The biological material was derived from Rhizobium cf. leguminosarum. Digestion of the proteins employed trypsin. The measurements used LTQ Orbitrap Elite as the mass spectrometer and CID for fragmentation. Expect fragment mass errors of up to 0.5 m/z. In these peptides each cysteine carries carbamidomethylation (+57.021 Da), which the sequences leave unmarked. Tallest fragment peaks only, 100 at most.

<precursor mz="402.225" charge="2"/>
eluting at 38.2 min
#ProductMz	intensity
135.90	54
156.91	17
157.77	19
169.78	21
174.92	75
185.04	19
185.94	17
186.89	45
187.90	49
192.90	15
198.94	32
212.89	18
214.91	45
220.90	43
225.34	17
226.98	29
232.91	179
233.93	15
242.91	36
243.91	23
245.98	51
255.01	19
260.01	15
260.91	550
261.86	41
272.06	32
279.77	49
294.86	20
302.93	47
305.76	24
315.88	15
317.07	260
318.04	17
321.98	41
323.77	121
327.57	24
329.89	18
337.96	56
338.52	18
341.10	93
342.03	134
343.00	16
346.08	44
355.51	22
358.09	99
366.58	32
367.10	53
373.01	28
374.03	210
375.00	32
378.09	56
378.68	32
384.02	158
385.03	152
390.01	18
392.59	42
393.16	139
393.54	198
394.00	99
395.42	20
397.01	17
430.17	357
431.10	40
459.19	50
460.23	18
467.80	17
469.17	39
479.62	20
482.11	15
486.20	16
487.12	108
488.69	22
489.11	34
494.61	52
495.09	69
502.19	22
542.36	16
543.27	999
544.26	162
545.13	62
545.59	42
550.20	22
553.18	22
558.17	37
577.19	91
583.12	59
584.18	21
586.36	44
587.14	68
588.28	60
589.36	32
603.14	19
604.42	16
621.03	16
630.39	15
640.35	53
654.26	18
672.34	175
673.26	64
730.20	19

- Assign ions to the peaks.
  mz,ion
174.92,y(1)
245.98,y(2)
317.07,y(3)
430.17,y(4)
543.27,y(5)
672.34,y(6)
260.91,b(2)
374.03,b(3)
487.12,b(4)
558.17,b(5)
242.91,b(2)-H2O
469.17,b(4)-H2O
232.91,a(2)
346.08,a(3)
393.16,parent-H2O^2+
375.00,b(3) isotope
431.10,y(4) isotope
544.26,y(5) isotope
673.26,y(6) isotope

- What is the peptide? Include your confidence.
  MELLAAR
P(correct): 99%

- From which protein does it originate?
  CCA tRNA nucleotidyltransferase (HLI17_18380, A0A7Y2R6J6, Rhizobium laguerreae), residues 277 to 283.

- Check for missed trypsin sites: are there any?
  No.

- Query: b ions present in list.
  b2, b3, b4 and b5.